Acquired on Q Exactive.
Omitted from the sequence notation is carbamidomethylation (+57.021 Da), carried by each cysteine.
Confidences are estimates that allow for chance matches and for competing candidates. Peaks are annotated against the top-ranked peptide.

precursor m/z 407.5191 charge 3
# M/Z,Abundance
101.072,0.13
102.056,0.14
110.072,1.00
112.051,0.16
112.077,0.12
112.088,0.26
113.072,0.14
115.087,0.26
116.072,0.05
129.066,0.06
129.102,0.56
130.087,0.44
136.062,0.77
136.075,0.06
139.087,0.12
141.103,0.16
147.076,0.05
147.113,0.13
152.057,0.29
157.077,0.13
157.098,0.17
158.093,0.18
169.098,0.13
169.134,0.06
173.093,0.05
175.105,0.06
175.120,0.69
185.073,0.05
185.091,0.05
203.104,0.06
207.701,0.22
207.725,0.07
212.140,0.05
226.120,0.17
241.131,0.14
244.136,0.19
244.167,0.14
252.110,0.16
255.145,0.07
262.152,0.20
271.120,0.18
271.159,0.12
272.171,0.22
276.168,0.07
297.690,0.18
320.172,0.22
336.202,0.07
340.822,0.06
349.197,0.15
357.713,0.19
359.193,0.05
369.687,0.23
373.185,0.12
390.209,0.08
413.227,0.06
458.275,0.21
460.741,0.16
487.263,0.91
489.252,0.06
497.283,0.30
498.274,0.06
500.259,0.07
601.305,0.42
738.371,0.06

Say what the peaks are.
175.120 (y1+), 262.152 (y2+), 390.209 (y3+), 487.263 (y4+), 244.136 (y4++), 601.305 (y5+), 738.371 (y6+), 369.687 (y6++), 203.104 (b2+), 158.093 (y1-NH3+), 373.185 (y3-NH3+), 460.741 (y8-H3PO4++), 185.091 (b2-H2O+), 175.105 (a2+), 101.072 (imm. Q), 110.072 (imm. H), 112.088 (imm. R-NH3)

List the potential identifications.
TTS(+79.97)IHNPQSR (0.95)

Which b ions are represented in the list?
b2.

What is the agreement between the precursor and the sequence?
theoretical_mz=407.5188; error=+0.7 ppm.